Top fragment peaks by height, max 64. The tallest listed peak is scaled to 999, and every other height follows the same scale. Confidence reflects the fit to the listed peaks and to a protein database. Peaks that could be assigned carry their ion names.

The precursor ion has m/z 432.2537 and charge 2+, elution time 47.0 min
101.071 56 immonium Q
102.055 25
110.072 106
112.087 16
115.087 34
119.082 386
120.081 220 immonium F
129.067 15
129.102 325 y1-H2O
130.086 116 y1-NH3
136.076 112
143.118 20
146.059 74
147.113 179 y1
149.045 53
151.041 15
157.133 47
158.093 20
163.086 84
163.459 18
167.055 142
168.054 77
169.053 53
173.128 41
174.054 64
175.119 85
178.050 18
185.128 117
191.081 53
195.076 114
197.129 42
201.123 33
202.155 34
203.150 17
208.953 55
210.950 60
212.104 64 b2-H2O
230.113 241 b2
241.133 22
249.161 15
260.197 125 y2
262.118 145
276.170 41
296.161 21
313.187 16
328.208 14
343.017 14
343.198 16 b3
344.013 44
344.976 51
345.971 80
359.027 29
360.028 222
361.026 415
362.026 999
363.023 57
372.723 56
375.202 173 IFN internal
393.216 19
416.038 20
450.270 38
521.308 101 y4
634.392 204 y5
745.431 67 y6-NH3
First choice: TQIFNLK
P(correct): 95%
PTMs: none | Calculated monoisotopic mass: 862.4913 Da | Precursor mass error: +1.8 ppm | Share of listed intensity explained: 30% | Backbone bonds with an ion: 4 of 6 | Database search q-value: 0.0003 | Source protein: Glutamate ionotropic receptor AMPA type subunit 4 (A0A8D0Q0I8) | Neutral mass: 862.493 Da

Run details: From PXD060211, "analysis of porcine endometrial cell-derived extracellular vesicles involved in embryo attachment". The biological material was derived from Sus scrofa domesticus. Experimental condition: strain: primary endometrial cells; material: extracellular vesicles from cell culture medium; medium: DMEM without fetal bovine serum. The protease here was trypsin. The measurements were made on Q Exactive.